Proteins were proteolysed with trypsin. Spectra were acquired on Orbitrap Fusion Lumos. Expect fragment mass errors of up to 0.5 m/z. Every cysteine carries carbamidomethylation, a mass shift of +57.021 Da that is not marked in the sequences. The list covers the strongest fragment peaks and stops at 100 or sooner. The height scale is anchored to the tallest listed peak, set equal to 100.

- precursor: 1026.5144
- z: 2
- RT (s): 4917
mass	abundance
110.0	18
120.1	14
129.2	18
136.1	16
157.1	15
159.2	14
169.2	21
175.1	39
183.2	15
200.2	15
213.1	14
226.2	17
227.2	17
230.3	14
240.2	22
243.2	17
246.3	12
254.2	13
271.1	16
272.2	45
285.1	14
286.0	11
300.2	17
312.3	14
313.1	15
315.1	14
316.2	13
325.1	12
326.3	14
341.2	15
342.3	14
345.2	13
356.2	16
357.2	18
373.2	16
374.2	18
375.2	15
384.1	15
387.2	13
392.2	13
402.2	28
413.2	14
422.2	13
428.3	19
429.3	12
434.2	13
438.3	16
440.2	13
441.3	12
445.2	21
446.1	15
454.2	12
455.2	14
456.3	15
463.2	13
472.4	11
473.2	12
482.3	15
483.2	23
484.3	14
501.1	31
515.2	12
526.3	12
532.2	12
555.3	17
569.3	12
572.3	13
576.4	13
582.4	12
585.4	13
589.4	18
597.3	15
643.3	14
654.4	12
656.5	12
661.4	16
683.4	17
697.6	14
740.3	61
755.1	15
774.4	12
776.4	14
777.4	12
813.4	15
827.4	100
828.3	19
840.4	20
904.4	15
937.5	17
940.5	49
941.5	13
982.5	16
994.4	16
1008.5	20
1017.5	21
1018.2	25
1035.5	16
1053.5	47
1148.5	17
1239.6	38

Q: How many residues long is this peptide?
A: 19 residues long.

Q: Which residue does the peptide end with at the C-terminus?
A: Arginine, R.

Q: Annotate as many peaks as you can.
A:
175.1 → y1 +R
272.2 → y2 +P
515.2 → y5 +GGE
643.3 → y6 +Q
740.3 → y7 +P
827.4 → y8 +S
940.5 → y9 +I
1053.5 → y10 +L
1239.6 → y11 +W
776.4 → y14++ +AQL
345.2 → b3 +DDN
402.2 → b4 +G
501.1 → b5 +V
572.3 → b6 +A
813.4 → b8 +QL
157.1 → y1-H2O
440.2 → y4-H2O
213.1 → b2-H2O
483.2 → b5-H2O
473.2 → a5
384.1 → b4-H2O or y3-NH3
1017.5 → precursor-H2O++
159.2 → W immonium
828.3 → y8 isotope
941.5 → y9 isotope

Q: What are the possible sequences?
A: DDNGVAQLWLISPQGGEPR
Confidence: 99%

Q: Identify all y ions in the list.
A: y1, y2, y5, y6, y7, y8, y9, y10, y11 and y14.